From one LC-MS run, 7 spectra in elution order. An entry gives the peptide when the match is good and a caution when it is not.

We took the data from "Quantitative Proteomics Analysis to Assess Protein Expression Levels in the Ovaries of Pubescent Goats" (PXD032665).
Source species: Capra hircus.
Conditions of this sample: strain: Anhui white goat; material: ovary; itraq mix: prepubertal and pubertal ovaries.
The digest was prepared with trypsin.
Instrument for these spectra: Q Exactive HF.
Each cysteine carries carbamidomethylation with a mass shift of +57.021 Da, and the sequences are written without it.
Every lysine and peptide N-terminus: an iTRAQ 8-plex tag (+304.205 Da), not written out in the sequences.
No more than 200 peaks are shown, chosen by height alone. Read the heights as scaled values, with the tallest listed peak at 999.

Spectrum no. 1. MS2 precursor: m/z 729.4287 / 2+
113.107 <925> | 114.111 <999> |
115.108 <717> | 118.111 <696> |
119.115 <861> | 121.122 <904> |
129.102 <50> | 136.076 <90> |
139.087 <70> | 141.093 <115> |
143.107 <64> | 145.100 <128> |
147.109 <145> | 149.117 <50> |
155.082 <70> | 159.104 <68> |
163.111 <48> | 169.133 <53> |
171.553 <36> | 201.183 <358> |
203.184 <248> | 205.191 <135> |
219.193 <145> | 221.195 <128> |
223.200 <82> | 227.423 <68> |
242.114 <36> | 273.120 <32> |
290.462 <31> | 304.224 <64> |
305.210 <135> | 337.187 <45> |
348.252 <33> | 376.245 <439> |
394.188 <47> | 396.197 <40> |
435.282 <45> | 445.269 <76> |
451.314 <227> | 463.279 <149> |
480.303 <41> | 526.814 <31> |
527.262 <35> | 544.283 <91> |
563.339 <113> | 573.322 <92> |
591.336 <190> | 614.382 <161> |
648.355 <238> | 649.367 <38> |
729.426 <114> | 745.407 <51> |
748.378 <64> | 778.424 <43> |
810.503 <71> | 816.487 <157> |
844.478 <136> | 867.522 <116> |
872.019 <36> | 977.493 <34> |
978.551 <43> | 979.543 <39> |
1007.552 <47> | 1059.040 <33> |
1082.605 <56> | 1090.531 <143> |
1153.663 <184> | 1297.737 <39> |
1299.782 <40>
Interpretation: ASQGPVYK
How sure: high, 99%
Assigned peaks: y_1 at 451.314; y_2 at 614.382; y_4 at 810.503; y_5 at 867.522; y_7 at 1082.605; b_1 at 376.245; b_2 at 463.279; b_3 at 591.336; b_4 at 648.355; b_5 at 745.407; b_6 at 844.478; b_7 at 1007.552; y_6-NH3 at 978.551; b_2-H2O at 445.269; b_3-H2O at 573.322; a_1 at 348.252; a_2 at 435.282; a_3 at 563.339; a_6 at 816.487; a_7 at 979.543; precursor²⁺ at 729.426; internal GP at 155.082; internal SQG at 273.120; Y immonium at 136.076; cleaved tag at 305.210; reporter at 113.107; reporter at 114.111; reporter at 115.108; reporter at 118.111; reporter at 119.115; reporter at 121.122

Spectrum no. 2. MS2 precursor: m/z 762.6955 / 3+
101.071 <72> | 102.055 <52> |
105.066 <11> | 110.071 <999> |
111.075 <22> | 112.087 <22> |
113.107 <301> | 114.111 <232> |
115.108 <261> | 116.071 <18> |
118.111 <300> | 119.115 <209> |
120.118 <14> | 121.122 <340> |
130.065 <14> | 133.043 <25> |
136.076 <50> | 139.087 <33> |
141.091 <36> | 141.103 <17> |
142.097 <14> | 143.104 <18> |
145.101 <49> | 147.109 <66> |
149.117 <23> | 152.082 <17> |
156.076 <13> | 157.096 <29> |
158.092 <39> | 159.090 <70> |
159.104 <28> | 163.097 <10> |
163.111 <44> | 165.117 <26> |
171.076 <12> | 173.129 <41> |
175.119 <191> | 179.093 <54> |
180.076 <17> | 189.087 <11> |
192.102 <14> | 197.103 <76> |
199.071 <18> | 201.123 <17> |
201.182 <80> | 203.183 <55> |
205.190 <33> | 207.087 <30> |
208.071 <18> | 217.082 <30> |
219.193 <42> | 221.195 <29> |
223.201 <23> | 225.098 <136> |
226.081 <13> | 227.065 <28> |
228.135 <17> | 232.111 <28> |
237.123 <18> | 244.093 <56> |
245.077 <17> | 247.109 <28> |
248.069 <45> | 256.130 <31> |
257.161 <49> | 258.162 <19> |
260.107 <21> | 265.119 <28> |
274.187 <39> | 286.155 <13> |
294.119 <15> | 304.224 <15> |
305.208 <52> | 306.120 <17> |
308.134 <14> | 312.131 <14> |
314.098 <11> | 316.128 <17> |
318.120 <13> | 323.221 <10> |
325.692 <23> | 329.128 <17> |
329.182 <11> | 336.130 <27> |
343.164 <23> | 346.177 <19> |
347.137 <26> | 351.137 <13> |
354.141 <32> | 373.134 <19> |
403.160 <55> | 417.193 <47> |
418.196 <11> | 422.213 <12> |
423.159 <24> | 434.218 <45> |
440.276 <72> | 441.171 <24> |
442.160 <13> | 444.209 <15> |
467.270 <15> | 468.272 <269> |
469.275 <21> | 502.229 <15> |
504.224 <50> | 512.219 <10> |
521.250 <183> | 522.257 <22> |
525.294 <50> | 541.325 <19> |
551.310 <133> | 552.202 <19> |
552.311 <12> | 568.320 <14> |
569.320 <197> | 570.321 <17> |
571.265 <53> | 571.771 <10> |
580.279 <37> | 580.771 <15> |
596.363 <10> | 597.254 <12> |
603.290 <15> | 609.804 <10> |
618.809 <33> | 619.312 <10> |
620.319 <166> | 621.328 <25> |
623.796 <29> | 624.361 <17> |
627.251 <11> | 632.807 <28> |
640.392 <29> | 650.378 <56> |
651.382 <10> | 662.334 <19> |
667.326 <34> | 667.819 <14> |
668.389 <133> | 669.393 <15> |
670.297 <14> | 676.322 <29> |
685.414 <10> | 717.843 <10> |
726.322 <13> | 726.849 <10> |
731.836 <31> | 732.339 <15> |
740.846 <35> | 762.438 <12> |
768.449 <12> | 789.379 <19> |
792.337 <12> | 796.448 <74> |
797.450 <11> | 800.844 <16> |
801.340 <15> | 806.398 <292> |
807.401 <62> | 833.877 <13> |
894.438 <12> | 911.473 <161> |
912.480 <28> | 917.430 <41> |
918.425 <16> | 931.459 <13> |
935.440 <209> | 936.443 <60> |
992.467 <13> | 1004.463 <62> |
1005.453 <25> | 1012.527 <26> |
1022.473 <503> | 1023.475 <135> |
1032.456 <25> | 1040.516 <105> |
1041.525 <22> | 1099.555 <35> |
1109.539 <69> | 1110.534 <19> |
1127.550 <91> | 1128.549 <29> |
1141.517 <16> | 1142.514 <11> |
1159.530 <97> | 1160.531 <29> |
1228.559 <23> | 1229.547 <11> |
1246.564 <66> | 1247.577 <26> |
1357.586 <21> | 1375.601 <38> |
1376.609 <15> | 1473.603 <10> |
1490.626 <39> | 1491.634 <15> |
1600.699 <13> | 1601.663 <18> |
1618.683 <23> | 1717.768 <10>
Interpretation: YTVQDESHSEWVSCVR
How sure: high, 99%
Assigned peaks: y_1 at 175.119; y_2 at 274.187; y_3 at 434.218; y_4 at 521.250; y_5 at 620.319; y_6 at 806.398; y_7 at 935.440; y_8 at 1022.473; y_9 at 1159.530; y_10 at 1246.564; y_11 at 1375.601; y_12 at 1490.626; y_13 at 1618.683; y_14 at 1717.768; b_1 at 468.272; b_2 at 569.320; b_3 at 668.389; b_4 at 796.448; b_5 at 911.473; b_6 at 1040.516; b_7 at 1127.550; b_8²⁺ at 632.807; b_9²⁺ at 676.322; b_10²⁺ at 740.846; b_11²⁺ at 833.877; y_1-NH3 at 158.092; y_2-NH3 at 257.161; y_3-NH3 at 417.193; y_4-NH3 at 504.224; y_5-NH3 at 603.290; y_6-NH3 at 789.379; y_7-H2O at 917.430; y_8-H2O at 1004.463; y_8-NH3 at 1005.453; y_9-H2O at 1141.517; y_9-H2O²⁺ at 571.265; y_10-H2O at 1228.559; y_10-NH3 at 1229.547; y_11-H2O at 1357.586; y_12-NH3 at 1473.603; y_13-H2O at 1600.699; y_13-NH3 at 1601.663; y_13-H2O²⁺ at 800.844; b_2-H2O at 551.310; b_3-H2O at 650.378; b_5-NH3 at 894.438; b_7-H2O at 1109.539; b_9-H2O²⁺ at 667.326; b_9-NH3²⁺ at 667.819; b_10-H2O²⁺ at 731.836; a_1 at 440.276; a_2 at 541.325; a_3 at 640.392; a_4 at 768.449; a_6 at 1012.527; a_7 at 1099.555; internal TV-CO at 173.129; internal ES-CO at 189.087; internal SH-CO at 197.103; internal ES-H2O at 199.071; internal TV at 201.123; internal SH-H2O at 207.087; internal ES at 217.082; internal SH at 225.098; internal DE-H2O at 227.065; internal VQ at 228.135; internal CV-CO at 232.111; internal QD at 244.093; internal DE at 245.077; internal SC at 248.069; internal WV-CO at 258.162; internal CV at 260.107; internal WV at 286.155; internal SHS-H2O at 294.119; internal SHS at 312.131; internal EW at 316.128; internal VSC-H2O at 329.128; internal TVQ at 329.182; internal ESH-H2O at 336.130; internal VSC at 347.137; internal ESH at 354.141; internal QDE at 373.134; internal SEW at 403.160; internal ESHS at 441.171; internal TVQD at 444.209; internal SEWV at 502.229; Q immonium at 101.071; E immonium at 102.055; H immonium at 110.071; R-NH3 immonium at 112.087; C(cam) immonium at 133.043; Y immonium at 136.076; W immonium at 159.090; reporter at 113.107; reporter at 114.111; reporter at 115.108; reporter at 118.111; reporter at 119.115; reporter at 120.118; reporter at 121.122; H immonium 13C at 111.075; y_3-NH3 13C at 418.196; b_1 13C at 469.275; y_4 13C at 522.257; b_2-H2O 13C at 552.311; b_2 13C at 570.321; y_9-H2O²⁺ 13C at 571.771; b_3-H2O 13C at 651.382; b_3 13C at 669.393; b_10-H2O²⁺ 13C at 732.339; b_4 13C at 797.450; y_13-H2O²⁺ 13C at 801.340; y_6 13C at 807.401; b_5 13C at 912.480; y_7 13C at 936.443; y_8 13C at 1023.475; b_6 13C at 1041.525; b_7-H2O 13C at 1110.534; b_7 13C at 1128.549; y_9-H2O 13C at 1142.514; y_9 13C at 1160.531; y_10 13C at 1247.577; y_11 13C at 1376.609; y_12 13C at 1491.634

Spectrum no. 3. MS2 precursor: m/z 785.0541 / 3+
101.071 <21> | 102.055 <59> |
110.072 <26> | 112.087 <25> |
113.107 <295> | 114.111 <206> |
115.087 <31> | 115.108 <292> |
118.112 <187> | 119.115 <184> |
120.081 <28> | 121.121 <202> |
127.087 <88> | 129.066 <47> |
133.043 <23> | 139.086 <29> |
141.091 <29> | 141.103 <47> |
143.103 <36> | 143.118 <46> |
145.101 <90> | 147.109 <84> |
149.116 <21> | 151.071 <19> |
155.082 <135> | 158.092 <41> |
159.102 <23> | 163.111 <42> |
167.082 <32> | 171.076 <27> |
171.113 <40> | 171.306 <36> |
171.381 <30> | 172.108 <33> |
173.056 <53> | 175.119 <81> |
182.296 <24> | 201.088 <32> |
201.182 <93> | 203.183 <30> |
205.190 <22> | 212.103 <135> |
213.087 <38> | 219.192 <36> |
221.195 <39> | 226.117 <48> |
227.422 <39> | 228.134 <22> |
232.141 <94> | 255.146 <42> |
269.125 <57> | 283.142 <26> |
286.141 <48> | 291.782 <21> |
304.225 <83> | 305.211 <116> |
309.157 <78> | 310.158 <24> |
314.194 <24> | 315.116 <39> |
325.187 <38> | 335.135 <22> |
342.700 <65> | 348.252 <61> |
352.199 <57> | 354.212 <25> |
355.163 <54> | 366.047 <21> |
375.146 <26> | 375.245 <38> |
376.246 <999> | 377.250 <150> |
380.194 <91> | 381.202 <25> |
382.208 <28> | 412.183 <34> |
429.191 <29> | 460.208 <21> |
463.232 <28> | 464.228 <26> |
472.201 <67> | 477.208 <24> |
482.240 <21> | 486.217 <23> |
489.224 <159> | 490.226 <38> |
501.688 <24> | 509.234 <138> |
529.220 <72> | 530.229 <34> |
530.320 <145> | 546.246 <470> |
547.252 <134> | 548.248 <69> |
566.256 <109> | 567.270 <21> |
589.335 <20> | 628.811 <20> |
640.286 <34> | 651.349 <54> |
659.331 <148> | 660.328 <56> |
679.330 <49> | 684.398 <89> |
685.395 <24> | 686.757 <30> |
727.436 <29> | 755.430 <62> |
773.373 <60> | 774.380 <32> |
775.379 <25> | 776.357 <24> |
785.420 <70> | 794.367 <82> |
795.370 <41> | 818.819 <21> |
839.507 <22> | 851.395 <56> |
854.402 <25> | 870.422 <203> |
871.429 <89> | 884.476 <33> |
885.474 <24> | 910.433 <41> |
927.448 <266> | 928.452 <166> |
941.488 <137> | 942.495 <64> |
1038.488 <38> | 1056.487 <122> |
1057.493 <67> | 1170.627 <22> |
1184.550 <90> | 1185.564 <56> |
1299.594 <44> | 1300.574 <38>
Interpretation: APGPGAEGLDGAEGPNLGPCGR
How sure: high, 99%
Assigned peaks: y_1 at 175.119; y_2 at 232.141; y_4 at 489.224; y_5 at 546.246; y_6 at 659.331; y_7 at 773.373; y_8 at 870.422; y_9 at 927.448; y_9²⁺ at 464.228; y_10 at 1056.487; y_12 at 1184.550; b_1 at 376.246; b_3 at 530.320; b_5 at 684.398; b_6 at 755.430; b_7 at 884.476; b_8 at 941.488; y_1-NH3 at 158.092; y_3-NH3 at 375.146; y_4-NH3 at 472.201; y_5-NH3 at 529.220; y_9-NH3 at 910.433; y_10-H2O at 1038.488; a_1 at 348.252; a_6 at 727.436; internal GA-CO at 101.071; internal PG-CO at 127.087; internal GA at 129.066; internal GL-CO at 143.118; internal PG at 155.082; internal GL at 171.113; internal DG at 173.056; internal AE at 201.088; internal PN at 212.103; internal PGA at 226.117; internal NL at 228.134; internal GPN at 269.125; internal GPGA at 283.142; internal GLD at 286.141; internal PGPG at 309.157; internal PNL at 325.187; internal PGAE at 355.163; internal PGPGA at 380.194; internal GPNL at 382.208; internal PGAEG at 412.183; internal PGPGAE at 509.234; E immonium at 102.055; R-NH3 immonium at 112.087; C(cam) immonium at 133.043; cleaved tag at 305.211; reporter at 113.107; reporter at 114.111; reporter at 115.108; reporter at 118.112; reporter at 119.115; reporter at 121.121; internal PGPG 13C at 310.158; b_1 13C at 377.250; y_4 13C at 490.226; y_5 13C at 547.252; b_5 13C at 685.395; y_7 13C at 774.380; y_7 13C2 at 775.379; y_8 13C at 871.429; b_7 13C at 885.474; y_9 13C at 928.452; b_8 13C at 942.495; y_10 13C at 1057.493; y_12 13C at 1185.564

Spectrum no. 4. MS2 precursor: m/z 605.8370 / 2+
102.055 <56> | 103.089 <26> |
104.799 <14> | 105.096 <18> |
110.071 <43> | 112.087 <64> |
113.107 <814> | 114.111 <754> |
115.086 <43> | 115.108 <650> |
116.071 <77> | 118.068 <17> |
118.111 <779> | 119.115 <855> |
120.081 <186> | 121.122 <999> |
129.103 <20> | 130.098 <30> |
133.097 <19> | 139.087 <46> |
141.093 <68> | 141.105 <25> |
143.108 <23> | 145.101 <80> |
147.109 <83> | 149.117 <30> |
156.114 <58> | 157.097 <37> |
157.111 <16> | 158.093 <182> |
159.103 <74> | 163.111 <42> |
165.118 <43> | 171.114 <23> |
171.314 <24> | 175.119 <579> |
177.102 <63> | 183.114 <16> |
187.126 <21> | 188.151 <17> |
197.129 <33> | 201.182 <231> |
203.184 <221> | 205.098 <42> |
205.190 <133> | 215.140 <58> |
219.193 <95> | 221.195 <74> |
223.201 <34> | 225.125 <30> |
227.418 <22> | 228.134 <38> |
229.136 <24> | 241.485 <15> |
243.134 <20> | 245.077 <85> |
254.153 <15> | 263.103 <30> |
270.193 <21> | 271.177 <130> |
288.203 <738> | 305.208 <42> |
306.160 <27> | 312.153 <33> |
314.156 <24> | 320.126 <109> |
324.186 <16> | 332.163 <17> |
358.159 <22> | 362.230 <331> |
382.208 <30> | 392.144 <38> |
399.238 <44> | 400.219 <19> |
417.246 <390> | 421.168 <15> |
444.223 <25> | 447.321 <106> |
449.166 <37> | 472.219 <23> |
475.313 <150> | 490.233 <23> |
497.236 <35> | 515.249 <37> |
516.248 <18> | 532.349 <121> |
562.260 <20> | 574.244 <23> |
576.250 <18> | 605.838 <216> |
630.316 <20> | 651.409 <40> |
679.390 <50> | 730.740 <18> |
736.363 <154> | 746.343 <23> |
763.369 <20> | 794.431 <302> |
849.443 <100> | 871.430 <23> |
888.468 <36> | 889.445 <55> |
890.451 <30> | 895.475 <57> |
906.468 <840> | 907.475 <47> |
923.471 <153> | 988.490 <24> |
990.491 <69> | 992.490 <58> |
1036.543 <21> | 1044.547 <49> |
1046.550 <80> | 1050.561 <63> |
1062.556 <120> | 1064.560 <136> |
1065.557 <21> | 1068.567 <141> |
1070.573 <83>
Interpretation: GLGFDEIR
How sure: fairly high, 95%
Assigned peaks: y_1 at 175.119; y_2 at 288.203; y_3 at 417.246; y_6 at 736.363; y_7 at 849.443; b_1 at 362.230; b_2 at 475.313; b_3 at 532.349; b_5 at 794.431; b_6 at 923.471; b_7 at 1036.543; y_1-NH3 at 158.093; y_2-H2O at 270.193; y_2-NH3 at 271.177; y_3-H2O at 399.238; y_3-NH3 at 400.219; y_4-NH3 at 515.249; a_2 at 447.321; a_6 at 895.475; precursor²⁺ at 605.838; internal LG at 171.114; internal GF-CO at 177.102; internal GF at 205.098; internal EI-CO at 215.140; internal EI-H2O at 225.125; internal EI at 243.134; internal DE at 245.077; internal FD at 263.103; internal DEI at 358.159; internal FDE at 392.144; internal GFDE at 449.166; E immonium at 102.055; R-NH3 immonium at 112.087; reporter at 113.107; reporter at 114.111; reporter at 115.108; reporter at 118.111; reporter at 119.115; reporter at 121.122; y_4-NH3 13C at 516.248

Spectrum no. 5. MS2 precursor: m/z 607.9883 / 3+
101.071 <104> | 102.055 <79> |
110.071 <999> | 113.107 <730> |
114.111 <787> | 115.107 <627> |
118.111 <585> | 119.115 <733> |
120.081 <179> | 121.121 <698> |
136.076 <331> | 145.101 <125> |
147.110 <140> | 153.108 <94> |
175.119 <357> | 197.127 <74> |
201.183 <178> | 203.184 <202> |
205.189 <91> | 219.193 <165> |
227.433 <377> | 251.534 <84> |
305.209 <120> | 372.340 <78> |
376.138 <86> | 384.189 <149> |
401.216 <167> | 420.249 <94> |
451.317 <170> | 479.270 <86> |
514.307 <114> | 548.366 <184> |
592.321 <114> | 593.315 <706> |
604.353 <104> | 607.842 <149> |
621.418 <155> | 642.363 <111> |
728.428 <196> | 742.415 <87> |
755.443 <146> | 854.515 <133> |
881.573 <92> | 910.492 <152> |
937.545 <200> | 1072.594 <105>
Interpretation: SSNPM[+15.9949]MVLQLPER
How sure: low, 50%
Next best: SSNPMM[+15.9949]VLQLPER (low, 50%)
The peaks do not settle the modification site.
Assigned peaks, assuming the first: y_1 at 175.119; y_3 at 401.216; y_4 at 514.307; y_5 at 642.363; y_6 at 755.443; y_7 at 854.515; b_2 at 479.270; b_3 at 593.315; y_3-NH3 at 384.189; internal PM[+15.9949]M at 376.138; Q immonium at 101.071; E immonium at 102.055; reporter at 113.107; reporter at 114.111; reporter at 115.107; reporter at 118.111; reporter at 119.115; reporter at 121.121

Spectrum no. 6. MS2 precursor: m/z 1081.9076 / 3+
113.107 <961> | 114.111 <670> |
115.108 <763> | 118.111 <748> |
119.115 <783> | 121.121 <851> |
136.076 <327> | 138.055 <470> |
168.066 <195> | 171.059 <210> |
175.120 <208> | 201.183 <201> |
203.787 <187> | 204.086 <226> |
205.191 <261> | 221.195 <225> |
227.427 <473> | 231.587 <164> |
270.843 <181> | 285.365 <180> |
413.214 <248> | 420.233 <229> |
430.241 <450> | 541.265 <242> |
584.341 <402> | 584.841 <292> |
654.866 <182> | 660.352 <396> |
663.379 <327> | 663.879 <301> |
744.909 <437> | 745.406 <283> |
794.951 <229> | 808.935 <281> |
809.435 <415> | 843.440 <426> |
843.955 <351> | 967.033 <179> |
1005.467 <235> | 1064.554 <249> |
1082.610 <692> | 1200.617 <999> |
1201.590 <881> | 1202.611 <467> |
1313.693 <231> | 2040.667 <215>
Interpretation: DKLSDSAYQSINIPVTQDMVPSAR
How sure: fairly high, 90%
Assigned peaks: y_1 at 175.120; y_4 at 430.241; y_6 at 660.352; y_11 at 1200.617; y_12 at 1313.693; b_1 at 420.233; b_5²⁺ at 584.341; b_7²⁺ at 663.379; b_8²⁺ at 744.909; b_9²⁺ at 808.935; y_4-NH3 at 413.214; b_7-NH3²⁺ at 654.866; b_10-H2O²⁺ at 843.440; b_10-NH3²⁺ at 843.955; internal PVTQD at 541.265; Y immonium at 136.076; reporter at 113.107; reporter at 114.111; reporter at 115.108; reporter at 118.111; reporter at 119.115; reporter at 121.121; b_5²⁺ 13C at 584.841; b_7²⁺ 13C at 663.879; b_8²⁺ 13C at 745.406; b_9²⁺ 13C at 809.435

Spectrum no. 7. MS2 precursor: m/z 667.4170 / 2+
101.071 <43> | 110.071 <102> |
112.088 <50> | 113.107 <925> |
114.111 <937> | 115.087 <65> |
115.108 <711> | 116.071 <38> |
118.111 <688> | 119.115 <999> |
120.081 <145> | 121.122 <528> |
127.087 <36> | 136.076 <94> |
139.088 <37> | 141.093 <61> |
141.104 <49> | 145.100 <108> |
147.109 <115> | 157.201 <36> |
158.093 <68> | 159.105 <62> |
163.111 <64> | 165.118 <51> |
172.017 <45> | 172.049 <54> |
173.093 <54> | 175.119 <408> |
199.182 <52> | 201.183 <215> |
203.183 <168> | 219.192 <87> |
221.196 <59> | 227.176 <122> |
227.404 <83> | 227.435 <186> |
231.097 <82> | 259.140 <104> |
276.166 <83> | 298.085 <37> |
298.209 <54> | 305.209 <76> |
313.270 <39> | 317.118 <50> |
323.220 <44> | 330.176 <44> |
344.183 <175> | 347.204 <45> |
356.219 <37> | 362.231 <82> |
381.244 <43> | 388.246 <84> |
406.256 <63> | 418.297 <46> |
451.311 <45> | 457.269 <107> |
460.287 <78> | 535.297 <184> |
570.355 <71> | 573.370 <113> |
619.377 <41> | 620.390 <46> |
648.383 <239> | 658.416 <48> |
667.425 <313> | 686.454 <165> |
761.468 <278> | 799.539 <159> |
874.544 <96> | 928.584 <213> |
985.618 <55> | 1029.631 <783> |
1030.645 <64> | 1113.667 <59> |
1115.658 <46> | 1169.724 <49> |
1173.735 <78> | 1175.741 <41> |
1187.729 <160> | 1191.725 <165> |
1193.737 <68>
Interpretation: TEIIILATR
How sure: high, 99%
Assigned peaks: y_1 at 175.119; y_2 at 276.166; y_3 at 347.204; y_4 at 460.287; y_5 at 573.370; y_6 at 686.454; y_7 at 799.539; y_8 at 928.584; b_1 at 406.256; b_2 at 535.297; b_3 at 648.383; b_4 at 761.468; b_5 at 874.544; y_1-NH3 at 158.093; y_2-NH3 at 259.140; y_3-NH3 at 330.176; a_3 at 620.390; precursor-H2O²⁺ at 658.416; internal EII at 356.219; R-NH3 immonium at 112.088; cleaved tag at 305.209; reporter at 113.107; reporter at 114.111; reporter at 115.108; reporter at 118.111; reporter at 119.115; reporter at 121.122